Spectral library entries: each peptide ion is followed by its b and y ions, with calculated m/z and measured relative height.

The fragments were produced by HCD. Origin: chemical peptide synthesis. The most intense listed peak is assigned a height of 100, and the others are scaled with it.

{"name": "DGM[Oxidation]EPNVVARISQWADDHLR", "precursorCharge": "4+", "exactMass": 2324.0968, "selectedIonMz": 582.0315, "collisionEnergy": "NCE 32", "data": [[173.056, 12, "b2"], [175.119, 18, "y1"], [213.135, 3, "y3(2+)"], [270.648, 15, "y4(2+)"], [288.203, 4, "y2"], [320.091, 46, "b3"], [328.162, 4, "y5(2+)"], [363.680, 9, "y6(2+)"], [425.262, 31, "y3"], [449.134, 10, "b4"], [456.720, 9, "y7(2+)"], [522.943, 5, "y13(3+)"], [540.289, 27, "y4"], [564.265, 4, "y9(2+)"], [593.980, 4, "y15(3+)"], [626.331, 100, "y16(3+)"], [655.316, 52, "y5"], [669.345, 4, "y17(3+)"], [707.343, 3, "b13(2+)"], [726.353, 54, "y6"], [734.376, 51, "y12(2+)"], [737.364, 4, "y19(3+)"], [783.910, 83, "y13(2+)"], [833.445, 37, "y14(2+)"], [890.466, 47, "y15(2+)"], [912.432, 21, "y7"], [938.992, 20, "y16(2+)"]]}

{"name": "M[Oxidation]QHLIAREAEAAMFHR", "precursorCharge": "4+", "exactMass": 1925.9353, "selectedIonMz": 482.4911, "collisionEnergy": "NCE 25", "data": [[175.119, 5, "y1"], [230.127, 16, "y3(2+)"], [276.101, 4, "b2"], [295.647, 22, "y4(2+)"], [312.178, 29, "y2"], [331.166, 11, "y5(2+)"], [366.684, 3, "y6(2+)"], [399.201, 4, "b10(3+)"], [459.246, 75, "y3"], [505.601, 10, "y13(3+)"], [551.288, 50, "y14(3+)"], [590.287, 36, "y4"], [598.298, 46, "b10(2+)"], [633.817, 75, "b11(2+)"], [661.324, 9, "y5"], [669.335, 100, "b12(2+)"], [734.855, 8, "b13(2+)"]]}

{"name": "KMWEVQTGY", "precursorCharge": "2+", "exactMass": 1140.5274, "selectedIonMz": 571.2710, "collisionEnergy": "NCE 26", "data": [[182.081, 100, "y1"], [239.103, 81, "y2"], [260.143, 10, "b2"], [337.670, 3, "b5(2+)"], [340.150, 62, "y3"], [401.699, 7, "b6(2+)"], [446.222, 18, "b3"], [452.223, 7, "b7(2+)"], [468.209, 30, "y4"], [480.734, 3, "b8(2+)"], [567.277, 8, "y5"], [575.265, 27, "b4"], [674.333, 69, "b5"], [696.320, 3, "y6"], [802.392, 74, "b6"], [882.399, 6, "y7"], [903.439, 57, "b7"], [960.461, 59, "b8"]]}

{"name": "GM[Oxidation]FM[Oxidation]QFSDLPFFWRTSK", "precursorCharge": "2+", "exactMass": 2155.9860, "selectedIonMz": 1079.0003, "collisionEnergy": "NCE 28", "data": [[205.064, 10, "b2"], [234.145, 2, "y2"], [335.193, 4, "y3"], [352.133, 17, "b3"], [491.294, 16, "y4"], [499.168, 11, "b4"], [627.227, 4, "b5"], [677.373, 24, "y5"], [765.891, 2, "y12(2+)"], [774.295, 7, "b6"], [824.441, 14, "y6"], [829.920, 4, "y13(2+)"], [903.438, 7, "y14(2+)"], [971.510, 8, "y7"], [976.354, 7, "b8"], [976.972, 13, "y15(2+)"], [1068.562, 100, "y8"], [1089.438, 7, "b9"], [1181.647, 46, "y9"], [1296.674, 14, "y10"], [1383.706, 35, "y11"], [1480.628, 2, "b12"], [1530.774, 25, "y12"], [1658.833, 10, "y13"], [1805.868, 3, "y14"]]}

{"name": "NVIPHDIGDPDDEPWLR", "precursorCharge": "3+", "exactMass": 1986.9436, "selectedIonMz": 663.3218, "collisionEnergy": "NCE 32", "data": [[175.119, 22, "y1"], [214.119, 52, "b2"], [286.171, 26, "y4(2+)"], [288.203, 8, "y2"], [327.203, 11, "b3"], [474.282, 12, "y3"], [514.246, 35, "y8(2+)"], [561.314, 1, "b5"], [571.335, 100, "y4"], [676.341, 3, "b6"], [700.378, 33, "y5"], [782.855, 20, "y13(2+)"], [789.425, 4, "b7"], [815.405, 36, "y6"], [831.381, 18, "y14(2+)"], [887.923, 10, "y15(2+)"], [930.432, 23, "y7"], [937.458, 1, "y16(2+)"], [961.474, 14, "b9"], [1027.484, 44, "y8"], [1142.511, 3, "y9"], [1199.533, 10, "y10"], [1288.580, 1, "b12"], [1312.617, 6, "y11"], [1417.623, 1, "b13"], [1427.644, 9, "y12"], [1564.703, 1, "y13"]]}

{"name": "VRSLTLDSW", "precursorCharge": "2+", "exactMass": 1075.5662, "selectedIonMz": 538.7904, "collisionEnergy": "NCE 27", "data": [[205.097, 100, "y1"], [256.177, 5, "b2"], [279.174, 1, "b5(2+)"], [292.129, 75, "y2"], [335.716, 1, "b6(2+)"], [343.209, 2, "b3"], [393.229, 7, "b7(2+)"], [407.156, 6, "y3"], [436.745, 8, "b8(2+)"], [456.293, 14, "b4"], [520.240, 3, "y4"], [557.341, 27, "b5"], [621.288, 2, "y5"], [670.425, 41, "b6"], [734.372, 1, "y6"], [785.452, 91, "b7"], [821.404, 1, "y7"], [872.484, 80, "b8"], [977.505, 1, "y8"]]}

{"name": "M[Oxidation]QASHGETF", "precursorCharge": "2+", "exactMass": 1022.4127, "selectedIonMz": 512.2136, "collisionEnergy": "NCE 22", "data": [[166.086, 59, "y1"], [267.134, 63, "y2"], [276.101, 32, "b2"], [347.138, 12, "b3"], [379.150, 16, "b7(2+)"], [429.674, 100, "b8(2+)"], [453.198, 4, "y4"], [571.229, 7, "b5"], [590.257, 4, "y5"], [677.289, 21, "y6"], [748.326, 56, "y7"], [757.293, 56, "b7"], [858.341, 37, "b8"], [876.385, 8, "y8"]]}